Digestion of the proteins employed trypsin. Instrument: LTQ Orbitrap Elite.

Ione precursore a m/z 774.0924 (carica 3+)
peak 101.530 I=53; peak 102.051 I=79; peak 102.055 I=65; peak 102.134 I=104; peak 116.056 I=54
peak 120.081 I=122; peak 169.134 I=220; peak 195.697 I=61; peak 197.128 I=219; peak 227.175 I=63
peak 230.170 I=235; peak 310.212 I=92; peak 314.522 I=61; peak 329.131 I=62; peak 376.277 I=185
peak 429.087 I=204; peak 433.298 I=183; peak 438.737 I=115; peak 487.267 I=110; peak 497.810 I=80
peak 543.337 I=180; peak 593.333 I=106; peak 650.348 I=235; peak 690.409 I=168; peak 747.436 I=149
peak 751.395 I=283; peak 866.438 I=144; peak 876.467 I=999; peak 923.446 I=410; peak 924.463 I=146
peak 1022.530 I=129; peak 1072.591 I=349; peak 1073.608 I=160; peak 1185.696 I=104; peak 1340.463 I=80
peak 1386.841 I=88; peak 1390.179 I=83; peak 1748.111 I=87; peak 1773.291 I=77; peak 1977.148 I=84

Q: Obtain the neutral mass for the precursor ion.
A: M = (m/z − 1.00728) × 3 = 2319.255 Da.

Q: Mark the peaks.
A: 876.467 b6, 923.446 y7, 1072.591 b8, 751.395 y5, 650.348 y4, 230.170 tag ion, 169.134 PV-CO internal, 197.128 PV internal, 376.277 y1, 433.298 y2, 543.337 b3, 690.409 b4, 747.436 b5, 866.438 y6, 1022.530 y8, 120.081 F immonium, 593.333 y3, 310.212 PVL internal, 102.055 E immonium, 227.175 LL internal

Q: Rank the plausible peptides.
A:
1) [TMT6plex]-ALEFGEPVLLVGDTGC[Carbamidomethyl]GK[TMT6plex] (0.99)

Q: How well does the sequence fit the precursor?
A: Against the calculated m/z of 774.0923, the error is +0.2 ppm.

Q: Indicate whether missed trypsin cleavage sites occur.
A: None.